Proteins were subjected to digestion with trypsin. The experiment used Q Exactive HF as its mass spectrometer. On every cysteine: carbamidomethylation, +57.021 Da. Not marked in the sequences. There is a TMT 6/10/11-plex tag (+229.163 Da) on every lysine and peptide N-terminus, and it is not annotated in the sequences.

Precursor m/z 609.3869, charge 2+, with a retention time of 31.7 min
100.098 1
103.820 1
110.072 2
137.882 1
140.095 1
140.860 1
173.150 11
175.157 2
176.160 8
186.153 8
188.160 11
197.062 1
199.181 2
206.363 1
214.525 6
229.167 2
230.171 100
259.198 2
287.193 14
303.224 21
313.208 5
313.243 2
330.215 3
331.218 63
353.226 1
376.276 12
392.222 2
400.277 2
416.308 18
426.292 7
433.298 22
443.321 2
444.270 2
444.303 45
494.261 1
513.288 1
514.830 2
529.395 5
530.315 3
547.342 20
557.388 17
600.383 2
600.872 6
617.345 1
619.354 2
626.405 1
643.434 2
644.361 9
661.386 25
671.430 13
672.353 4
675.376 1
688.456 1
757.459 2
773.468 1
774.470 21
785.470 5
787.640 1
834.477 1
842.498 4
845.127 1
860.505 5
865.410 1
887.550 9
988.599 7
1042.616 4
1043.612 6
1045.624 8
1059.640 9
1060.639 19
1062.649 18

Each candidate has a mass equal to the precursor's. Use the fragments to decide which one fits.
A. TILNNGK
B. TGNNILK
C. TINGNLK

A, i.e. TILNNGK.

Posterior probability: 99%
Fragment matches: [(230.171, "tag ion"), (303.224, "a1"), (331.218, "b1"), (376.276, "y1"), (416.308, "a2"), (426.292, "b2-H2O"), (433.298, "y2"), (444.303, "b2"), (529.395, "a3"), (530.315, "y3-NH3"), (547.342, "y3"), (557.388, "b3"), (600.383, "precursor-H2O²⁺"), (600.872, "precursor-NH3²⁺"), (643.434, "a4"), (644.361, "y4-NH3"), (661.386, "y4"), (671.430, "b4"), (774.470, "y5"), (785.470, "b5"), (842.498, "b6"), (887.550, "y6")]